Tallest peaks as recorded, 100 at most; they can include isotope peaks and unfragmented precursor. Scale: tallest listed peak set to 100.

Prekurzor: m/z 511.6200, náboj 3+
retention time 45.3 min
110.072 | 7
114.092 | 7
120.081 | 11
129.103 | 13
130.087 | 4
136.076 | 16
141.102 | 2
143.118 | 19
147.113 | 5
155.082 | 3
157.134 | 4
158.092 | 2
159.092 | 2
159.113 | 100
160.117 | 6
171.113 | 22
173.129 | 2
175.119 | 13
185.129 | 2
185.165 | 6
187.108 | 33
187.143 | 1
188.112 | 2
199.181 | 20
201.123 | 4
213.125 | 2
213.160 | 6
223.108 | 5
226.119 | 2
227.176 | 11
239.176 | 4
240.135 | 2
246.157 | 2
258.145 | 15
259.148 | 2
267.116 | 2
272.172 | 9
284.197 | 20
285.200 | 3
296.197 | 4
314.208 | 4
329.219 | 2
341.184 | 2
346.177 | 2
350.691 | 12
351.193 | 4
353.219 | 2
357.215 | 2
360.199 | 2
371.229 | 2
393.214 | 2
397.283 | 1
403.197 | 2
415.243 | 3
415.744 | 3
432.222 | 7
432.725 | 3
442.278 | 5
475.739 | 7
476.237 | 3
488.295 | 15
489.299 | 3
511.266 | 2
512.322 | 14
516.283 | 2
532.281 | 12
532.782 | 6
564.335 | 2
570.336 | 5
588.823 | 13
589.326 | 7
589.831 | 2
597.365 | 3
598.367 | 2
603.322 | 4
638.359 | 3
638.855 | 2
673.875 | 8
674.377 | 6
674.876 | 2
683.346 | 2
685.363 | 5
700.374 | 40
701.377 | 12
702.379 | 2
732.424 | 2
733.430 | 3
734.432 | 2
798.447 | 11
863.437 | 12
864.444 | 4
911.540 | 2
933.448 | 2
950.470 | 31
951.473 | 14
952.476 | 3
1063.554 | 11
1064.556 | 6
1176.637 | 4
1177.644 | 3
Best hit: SVAVLLSYPDKNAR (almost certain)
Modified residues: none | Chemical formula: C68H113N19O21 | Error: +1.5 ppm | Matched intensity: 79% | Backbone bonds with an ion: 12 of 13 | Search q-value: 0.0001 | Precursor neutral mass: 1531.838 Da | Residues the ladder does not order: S1-V2
Peak annotations: imm. Y (136.08) | int(VA-CO) (143.12) | y1-NH3 (158.09) | a2 (159.11) | a2 iso1 (160.12) | int(VA) (171.11) | int(LS-CO) (173.13) | y1 (175.12) | int(VL-CO) (185.17) | b2 (187.11) | b2 iso1 (188.11) | int(LL-CO) (199.18) | int(LS) (201.12) | int(VL) (213.16) | int(LL) (227.18) | b3-H2O (240.14) | y2 (246.16) | b3 (258.15) | b3 iso1 (259.15) | int(AVL) (284.20) | int(AVL) iso1 (285.20) | int(LLS-H2O) (296.20) | int(LLS) (314.21) | a4 (329.22) | int(PDK) (341.18) | y6++ (350.69) | y6++ iso1 (351.19) | b4 (357.22) | y3 (360.20) | int(AVLL) (397.28) | y7++ (432.22) | y7++ iso1 (432.73) | y8++ (475.74) | y8++ iso1 (476.24) | y4 (488.30) | y4 iso1 (489.30) | y9++ (532.28) | y9++ iso1 (532.78) | y10++ (588.82) | y10++ iso1 (589.33) | y10++ iso2 (589.83) | y5 (603.32) | y11++ (638.36) | y11++ iso1 (638.86) | y12++ (673.88) | y12++ iso1 (674.38) | y12++ iso2 (674.88) | y6-NH3 (683.35) | y6 (700.37) | y6 iso1 (701.38) | y6 iso2 (702.38) | y7 (863.44) | y7 iso1 (864.44) | y8-NH3 (933.45) | y8 (950.47) | y8 iso1 (951.47) | y8 iso2 (952.48) | y9 (1063.55) | y9 iso1 (1064.56) | y10 (1176.64) | y10 iso1 (1177.64)

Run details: Sampled organism(s): Moorella thermoacetica ATCC 39073. Sample details: strain: ATCC 39073; material: spores; treatment: sporulation at 55 °C; medium: meat liver agar; extract: total spore protein extract. Digestion: trypsin. Instrument used: Exactive Plus. Fragmentation used: HCD.